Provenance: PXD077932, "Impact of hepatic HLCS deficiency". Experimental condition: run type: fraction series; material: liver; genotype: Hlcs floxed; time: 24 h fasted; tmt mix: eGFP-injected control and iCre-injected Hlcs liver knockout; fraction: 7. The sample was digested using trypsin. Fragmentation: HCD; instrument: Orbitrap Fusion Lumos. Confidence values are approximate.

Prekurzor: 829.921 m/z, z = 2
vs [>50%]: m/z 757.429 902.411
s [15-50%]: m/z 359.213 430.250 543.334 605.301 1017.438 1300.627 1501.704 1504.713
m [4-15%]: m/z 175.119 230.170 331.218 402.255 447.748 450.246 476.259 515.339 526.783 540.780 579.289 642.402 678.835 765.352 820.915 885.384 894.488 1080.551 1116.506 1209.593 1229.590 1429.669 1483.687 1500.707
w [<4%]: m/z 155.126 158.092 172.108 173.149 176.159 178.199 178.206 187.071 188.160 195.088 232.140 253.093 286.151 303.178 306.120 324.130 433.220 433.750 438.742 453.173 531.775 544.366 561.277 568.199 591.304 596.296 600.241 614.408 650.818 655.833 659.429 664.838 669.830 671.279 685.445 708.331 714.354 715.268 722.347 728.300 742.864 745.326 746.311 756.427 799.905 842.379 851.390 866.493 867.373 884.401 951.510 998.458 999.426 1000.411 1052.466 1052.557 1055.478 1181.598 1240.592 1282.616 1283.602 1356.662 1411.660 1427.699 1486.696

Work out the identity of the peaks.
175.12 y1, 232.14 y2, 303.18 y3, 450.25 y4, 579.29 y5, 708.33 y6, 765.35 y7, 902.41 y8, 1017.44 y9, 1116.51 y10, 1229.59 y11, 1300.63 y12, 650.82 y12++, 359.21 b1, 430.25 b2, 543.33 b3, 642.40 b4, 757.43 b5, 894.49 b6, 447.75 b6++, 951.51 b7, 476.26 b7++, 1080.55 b8, 540.78 b8++, 1209.59 b9, 605.30 b9++, 1356.66 b10, 678.84 b10++, 1427.70 b11, 714.35 b11++, 742.86 b12++, 158.09 y1-NH3, 286.15 y3-NH3, 433.22 y4-NH3, 561.28 y5-H2O, 884.40 y8-H2O, 885.38 y8-NH3, 999.43 y9-H2O, 1000.41 y9-NH3, 1282.62 y12-H2O, 1283.60 y12-NH3, 438.74 b6-H2O++, 531.78 b8-H2O++, 596.30 b9-H2O++, 669.83 b10-H2O++, 331.22 a1, 402.26 a2, 515.34 a3, 614.41 a4, 866.49 a6, 1052.56 a8, 1181.60 a9, 820.92 precursor-H2O++, 187.07 int GE, 195.09 int HG, 253.09 int DH, 306.12 int HGE-H2O, 324.13 int HGE, 453.17 int HGEE, 230.17 intact tag

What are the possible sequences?
[TMT6plex]-EALVDHGEEFAGR [0.99]

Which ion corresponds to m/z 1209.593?
You are looking at b9 at m/z 1209.593, which corresponds to the first 9 residues (EALVDHGEE), charge 1+.

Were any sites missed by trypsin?
No missed sites.

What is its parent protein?
Cytochrome P450 2C37 (Cyp2c37, P56654), residues 85 to 97; number of other genes with the same peptide: 1.

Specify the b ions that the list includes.
b1, b2, b3, b4, b5, b6, b7, b8, b9, b10, b11 and b12.